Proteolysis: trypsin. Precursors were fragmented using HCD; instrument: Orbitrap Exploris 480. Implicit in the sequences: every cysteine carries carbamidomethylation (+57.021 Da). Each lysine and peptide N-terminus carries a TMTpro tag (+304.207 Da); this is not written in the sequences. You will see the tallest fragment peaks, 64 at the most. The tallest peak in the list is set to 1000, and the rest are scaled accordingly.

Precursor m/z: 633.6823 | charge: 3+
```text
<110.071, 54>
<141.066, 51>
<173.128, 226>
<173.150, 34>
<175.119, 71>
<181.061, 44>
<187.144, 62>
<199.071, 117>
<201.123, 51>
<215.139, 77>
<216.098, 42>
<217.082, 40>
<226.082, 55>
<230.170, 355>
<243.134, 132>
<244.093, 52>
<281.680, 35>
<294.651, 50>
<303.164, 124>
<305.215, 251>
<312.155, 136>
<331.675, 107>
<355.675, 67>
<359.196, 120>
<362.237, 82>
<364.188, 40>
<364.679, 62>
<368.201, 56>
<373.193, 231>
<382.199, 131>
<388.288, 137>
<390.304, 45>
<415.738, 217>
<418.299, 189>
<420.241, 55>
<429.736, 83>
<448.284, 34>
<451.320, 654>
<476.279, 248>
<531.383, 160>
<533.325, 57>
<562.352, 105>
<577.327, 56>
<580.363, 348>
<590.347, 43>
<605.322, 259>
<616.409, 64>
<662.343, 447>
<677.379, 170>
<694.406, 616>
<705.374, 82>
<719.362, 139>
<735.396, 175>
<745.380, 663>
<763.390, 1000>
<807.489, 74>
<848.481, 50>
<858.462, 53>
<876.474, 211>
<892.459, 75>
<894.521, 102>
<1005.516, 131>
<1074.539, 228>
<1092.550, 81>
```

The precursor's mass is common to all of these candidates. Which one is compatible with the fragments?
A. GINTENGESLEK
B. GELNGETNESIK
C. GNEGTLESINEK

Select C (GNEGTLESINEK). Matched b and y ions per candidate: 4 for A, 4 for B and 13 for C.

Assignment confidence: very strong, 99%
Peaks accounted for: 763.390 b5, 745.380 b5-H2O, 451.320 y1, 694.406 y3, 662.343 b4, 580.363 y2, 605.322 b3, 305.215 tag ion, 476.279 b2, 1074.539 b8-H2O, 173.128 int SI-CO, 876.474 b6, 735.396 a5, 677.379 y3-NH3, 243.134 int LE, 1005.516 b7, 199.071 int ES-H2O, 562.352 y2-H2O, 894.521 y5, 362.237 b1, 1092.550 b8, 215.139 int TL, 807.489 y4, 187.144 int TL-CO, 577.327 a3, 226.082 int NE-H2O, 858.462 b6-H2O, 244.093 int NE, 201.123 int SI, 848.481 a6, 216.098 int NE-CO, 217.082 int ES, 281.680 y2-H2O++, 448.284 a2